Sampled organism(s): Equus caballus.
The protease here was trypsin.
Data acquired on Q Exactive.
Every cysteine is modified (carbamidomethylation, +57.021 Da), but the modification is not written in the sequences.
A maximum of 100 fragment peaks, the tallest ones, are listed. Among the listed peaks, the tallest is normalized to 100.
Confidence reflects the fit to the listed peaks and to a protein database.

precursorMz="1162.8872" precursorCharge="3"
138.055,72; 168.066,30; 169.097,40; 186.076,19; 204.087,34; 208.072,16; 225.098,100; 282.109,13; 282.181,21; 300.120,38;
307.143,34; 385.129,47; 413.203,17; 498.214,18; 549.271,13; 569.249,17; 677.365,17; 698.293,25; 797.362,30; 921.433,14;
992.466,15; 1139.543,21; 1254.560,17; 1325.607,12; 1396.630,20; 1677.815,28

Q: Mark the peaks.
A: 307.143 [y2] | 549.271 [y4] | 677.365 [y5] | 921.433 [y7] | 992.466 [y8] | 1139.543 [y9] | 1254.560 [y10] | 1325.607 [y11] | 1396.630 [y12] | 1677.815 [y15] | 225.098 [b2] | 385.129 [b3] | 498.214 [b4] | 569.249 [b5] | 698.293 [b6] | 797.362 [b7] | 169.097 [PA internal] | 282.109 [PSD-18 internal] | 282.181 [LPA internal] | 300.120 [PSD internal] | 413.203 [DLPS internal]

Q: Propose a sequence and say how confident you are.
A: SHCIAEVKEDDLPSDLPALAADFAEDKEICK
Confidence in the match: very strong, 99%

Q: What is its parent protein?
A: Albumin (ALB, P35747), residues 310 to 340.

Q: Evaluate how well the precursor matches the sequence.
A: The calculated m/z is 1162.8850, so the error is +1.9 ppm.

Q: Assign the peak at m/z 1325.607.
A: The m/z 1325.607 peak is y11, meaning the last 11 residues (ADFAEDKEICK), charge 1+.